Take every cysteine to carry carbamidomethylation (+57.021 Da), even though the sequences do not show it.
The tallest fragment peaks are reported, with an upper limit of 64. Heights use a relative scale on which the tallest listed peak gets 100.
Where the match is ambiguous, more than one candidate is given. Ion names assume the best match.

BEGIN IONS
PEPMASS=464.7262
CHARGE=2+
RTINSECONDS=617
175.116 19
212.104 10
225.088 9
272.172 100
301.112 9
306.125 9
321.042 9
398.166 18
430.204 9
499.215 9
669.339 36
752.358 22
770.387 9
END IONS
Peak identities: 175.116: y(1) | 212.104: int. PN | 272.172: y(2) | 301.112: int. NAD | 398.166: int. PNAD | 669.339: y(6) | 752.358: y(7)-H2O | 770.387: y(7)
Top hit: ASTPNADPR
Confidence: 99%
Also possible: none close
Formula: C37H61N13O15 | Calculated mass: 927.4410 Da | Precursor mass error: -3.4 ppm | Intensity explained: 83% | Order taken from the database: A1-S2, P4-D7

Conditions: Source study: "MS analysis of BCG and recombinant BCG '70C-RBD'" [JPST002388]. Proteolysis was carried out with trypsin. Acquisition was done on TripleTOF 5600.